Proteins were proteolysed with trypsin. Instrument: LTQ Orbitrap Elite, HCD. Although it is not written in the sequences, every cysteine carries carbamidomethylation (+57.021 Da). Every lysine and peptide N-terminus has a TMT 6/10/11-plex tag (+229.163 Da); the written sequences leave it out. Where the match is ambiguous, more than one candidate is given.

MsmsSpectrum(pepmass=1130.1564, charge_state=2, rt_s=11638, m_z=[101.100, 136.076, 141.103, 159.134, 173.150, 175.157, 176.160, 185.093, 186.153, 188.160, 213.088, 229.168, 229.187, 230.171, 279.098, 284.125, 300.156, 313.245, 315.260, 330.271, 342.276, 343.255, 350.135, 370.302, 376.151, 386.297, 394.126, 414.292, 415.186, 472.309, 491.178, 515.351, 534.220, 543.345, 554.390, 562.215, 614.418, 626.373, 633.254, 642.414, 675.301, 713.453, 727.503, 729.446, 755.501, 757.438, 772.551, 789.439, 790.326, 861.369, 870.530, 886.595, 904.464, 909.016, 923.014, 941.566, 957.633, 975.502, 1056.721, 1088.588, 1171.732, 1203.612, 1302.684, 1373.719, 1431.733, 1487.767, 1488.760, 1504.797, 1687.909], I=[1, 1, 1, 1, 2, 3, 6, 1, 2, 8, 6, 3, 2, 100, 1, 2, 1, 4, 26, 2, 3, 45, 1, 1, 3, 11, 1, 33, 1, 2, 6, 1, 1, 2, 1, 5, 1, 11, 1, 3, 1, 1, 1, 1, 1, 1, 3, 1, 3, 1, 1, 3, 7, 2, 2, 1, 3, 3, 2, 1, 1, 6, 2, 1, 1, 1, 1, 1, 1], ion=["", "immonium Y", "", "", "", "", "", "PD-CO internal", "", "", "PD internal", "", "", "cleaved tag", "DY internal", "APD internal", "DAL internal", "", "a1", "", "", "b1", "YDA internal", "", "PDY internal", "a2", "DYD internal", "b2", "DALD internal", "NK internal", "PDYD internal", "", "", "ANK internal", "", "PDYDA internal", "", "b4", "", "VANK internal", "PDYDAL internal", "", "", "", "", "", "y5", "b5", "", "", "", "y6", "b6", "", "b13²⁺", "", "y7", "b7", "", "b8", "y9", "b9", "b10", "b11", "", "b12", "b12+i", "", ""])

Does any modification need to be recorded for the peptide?
No, none to report.

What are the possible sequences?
{"LAPDYDALDVANKIGII": "near certain, 99%"}

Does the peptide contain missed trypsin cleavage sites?
1 altogether: after K13.

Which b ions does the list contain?
b1, b2, b4, b5, b6, b7, b8, b9, b10, b11, b12 and b13.

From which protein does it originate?
Large ribosomal subunit protein uL23 (Rpl23a, P62751), residues 140 to 156.

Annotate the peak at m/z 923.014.
Assignment for m/z 923.014: b13²⁺, i.e. the first 13 residues (LAPDYDALDVANK), charge 2+.